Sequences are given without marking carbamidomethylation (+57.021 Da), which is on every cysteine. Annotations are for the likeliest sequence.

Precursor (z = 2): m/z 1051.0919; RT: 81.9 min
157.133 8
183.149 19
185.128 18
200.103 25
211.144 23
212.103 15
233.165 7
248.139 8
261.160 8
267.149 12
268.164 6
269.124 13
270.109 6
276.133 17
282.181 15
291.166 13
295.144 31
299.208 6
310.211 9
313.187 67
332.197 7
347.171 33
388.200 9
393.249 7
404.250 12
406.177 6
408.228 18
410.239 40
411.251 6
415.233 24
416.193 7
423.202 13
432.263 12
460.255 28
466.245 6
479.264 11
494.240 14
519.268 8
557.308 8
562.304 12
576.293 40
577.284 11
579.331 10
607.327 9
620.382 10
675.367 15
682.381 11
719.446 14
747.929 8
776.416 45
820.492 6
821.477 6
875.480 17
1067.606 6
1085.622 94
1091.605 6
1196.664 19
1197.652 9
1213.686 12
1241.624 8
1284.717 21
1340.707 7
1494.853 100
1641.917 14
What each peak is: [(291.17, "y3 +SGK"), (404.25, "y4 +L"), (576.29, "y6 +GD"), (675.37, "y7 +V"), (776.42, "y8 +T"), (875.48, "y9 +V"), (1085.62, "y11 +PL"), (1213.69, "y12 +Q"), (1284.72, "y13 +A"), (1494.85, "y15 +PL"), (747.93, "y15^2+"), (1641.92, "y16 +F"), (185.13, "b2 +IA"), (313.19, "b3 +Q"), (460.26, "b4 +F"), (607.33, "b5 +F"), (1067.61, "y11-18"), (1196.66, "y12-17"), (157.13, "a2"), (432.26, "a4"), (579.33, "a5"), (183.15, "internal PL-28"), (200.10, "internal AQ"), (211.14, "internal PL"), (248.14, "internal QF-28"), (267.15, "internal FF-28"), (276.13, "internal QF"), (282.18, "internal PLA"), (295.14, "internal FF"), (310.21, "internal PLV"), (347.17, "internal AQF"), (410.24, "internal PLAQ"), (423.20, "internal QFF"), (494.24, "internal AQFF")]
Potential peptides:
1. IAQFFPLAQPLVTVGDLSGK (prob. 0.99)
Mods: none
Elemental formula: C99H157N23O27
Precursor mass error: +3.5 ppm
Bond coverage: 13 of 19
Protein's organism: Phaeodactylum tricornutum
Measured neutral mass: 2100.169 Da
Order not shown by the fragments: I1-A2, P6-L7, P10-L11, G15-D16, S18-K20

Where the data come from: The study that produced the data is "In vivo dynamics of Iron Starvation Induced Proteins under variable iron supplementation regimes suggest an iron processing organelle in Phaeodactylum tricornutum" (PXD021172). The biological source of the sample is Phaeodactylum tricornutum. Experimental condition: material: cells. Protease for the digest: trypsin. The instrument was Q Exactive Plus.